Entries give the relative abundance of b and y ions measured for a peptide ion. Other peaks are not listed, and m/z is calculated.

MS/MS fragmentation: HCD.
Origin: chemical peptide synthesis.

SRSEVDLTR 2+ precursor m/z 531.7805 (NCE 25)
* 888.442 13 b8
* 819.421 19 y7
* 787.394 10 b7
* 732.389 2 y6
* 674.310 86 b6
* 603.346 14 y5
* 559.283 3 b5
* 504.278 5 y4
* 488.265 3 y8^2
* 460.215 12 b4
* 444.725 4 b8^2
* 394.201 2 b7^2
* 389.251 100 y3
* 337.659 1 b6^2
* 331.172 2 b3
* 276.167 2 y2
* 244.140 9 b2
* 175.119 24 y1

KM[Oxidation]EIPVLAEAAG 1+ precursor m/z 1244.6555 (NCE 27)
* 1169.623 63 b11
* 1098.586 55 b10
* 1027.549 42 b9
* 898.507 47 b8
* 827.470 51 b7
* 727.398 100 y8
* 714.385 36 b6
* 531.277 6 y6
* 518.264 29 b4

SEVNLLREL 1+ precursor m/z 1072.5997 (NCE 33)
* 941.505 46 b8
* 856.525 100 y7
* 812.462 77 b7
* 543.277 61 b5
* 430.193 66 b4
* 316.150 25 b3
* 217.082 22 b2

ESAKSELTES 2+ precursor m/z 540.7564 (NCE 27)
* 975.463 10 b9
* 951.463 3 y9
* 864.431 10 y8
* 846.420 35 b8
* 793.394 6 y7
* 745.373 24 b7
* 632.289 7 b6
* 578.267 1 y5
* 503.246 1 b5
* 488.235 4 b9^2
* 449.224 3 y4
* 423.714 4 b8^2
* 416.214 3 b4
* 336.140 16 y3
* 288.119 1 b3
* 235.092 29 y2
* 217.082 100 b2
* 106.050 32 y1

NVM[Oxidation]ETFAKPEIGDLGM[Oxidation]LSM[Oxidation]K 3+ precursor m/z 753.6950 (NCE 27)
* 1450.728 3 y13
* 1322.633 25 y12
* 1225.580 2 y11
* 1163.540 5 b10
* 1096.538 5 y10
* 1023.483 100 y18^2
* 983.468 28 b18^2
* 983.454 28 y9
* 949.966 45 y17^2
* 939.952 3 b17^2
* 937.445 3 b8
* 926.432 9 y8
* 885.444 37 y16^2
* 834.920 28 y15^2
* 811.405 17 y7
* 809.350 10 b7
* 761.386 20 y14^2
* 738.313 4 b6
* 725.868 27 y13^2
* 724.840 5 b13^2
* 698.321 42 y6
* 667.326 2 b12^2
* 661.820 26 y12^2
* 641.300 4 y5
* 638.816 2 b11^2
* 591.244 7 b5
* 582.274 3 b10^2
* 548.772 2 y10^2
* 494.264 6 y4
* 492.230 2 y9^2
* 490.197 10 b4
* 406.206 3 y7^2
* 381.180 9 y3
* 361.154 30 b3
* 349.664 2 y6^2
* 294.148 5 y2
* 214.119 45 b2
* 147.113 5 y1